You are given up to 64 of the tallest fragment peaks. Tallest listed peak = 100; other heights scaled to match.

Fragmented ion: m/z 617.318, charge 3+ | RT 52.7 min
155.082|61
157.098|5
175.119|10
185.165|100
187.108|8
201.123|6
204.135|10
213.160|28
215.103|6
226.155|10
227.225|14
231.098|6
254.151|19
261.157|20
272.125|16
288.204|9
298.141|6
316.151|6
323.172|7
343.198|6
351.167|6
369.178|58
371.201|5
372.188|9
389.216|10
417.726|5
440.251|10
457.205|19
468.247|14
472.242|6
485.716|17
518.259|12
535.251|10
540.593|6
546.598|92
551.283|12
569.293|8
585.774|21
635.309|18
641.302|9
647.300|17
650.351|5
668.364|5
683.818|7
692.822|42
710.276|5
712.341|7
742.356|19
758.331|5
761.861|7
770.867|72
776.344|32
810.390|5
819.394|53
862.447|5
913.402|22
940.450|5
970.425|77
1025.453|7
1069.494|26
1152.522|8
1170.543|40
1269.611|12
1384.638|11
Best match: VLPGVDVTVGHEEEQGGK
Certainty: 0.99
Calculated mass: 1848.9218 Da
Bonds covered: 15 of 17
Observed mass: 1848.932 Da
Peak annotations:
204.14,y2 +GK
261.16,y3 +G
389.22,y4 +Q
518.26,y5 +E
647.30,y6 +E
776.34,y7 +E
913.40,y8 +H
457.21,y8^2
970.43,y9 +G
485.72,y9^2
1069.49,y10 +V
535.25,y10^2
1170.54,y11 +T
585.77,y11^2
1269.61,y12 +V
635.31,y12^2
1384.64,y13 +D
692.82,y13^2
742.36,y14^2 +V
770.87,y15^2 +G
819.39,y16^2 +P
546.60,y16^3
213.16,b2 +VL
187.11,y2-NH3
372.19,y4-NH3
758.33,y7-H2O
1152.52,y11-H2O
683.82,y13-H2O^2
761.86,y15-H2O^2
810.39,y16-H2O^2
185.17,a2
155.08,PG internal
157.10,GV internal
201.12,VT internal
215.10,VD internal
254.15,PGV internal
272.13,GVD internal
298.14,DVT-H2O internal
316.15,DVT internal
369.18,PGVD internal
468.25,PGVDV internal
569.29,PGVDVT internal

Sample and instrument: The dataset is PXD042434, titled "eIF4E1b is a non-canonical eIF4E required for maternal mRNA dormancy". Sample: Danio rerio. The digest was prepared with trypsin. Fragmentation = HCD.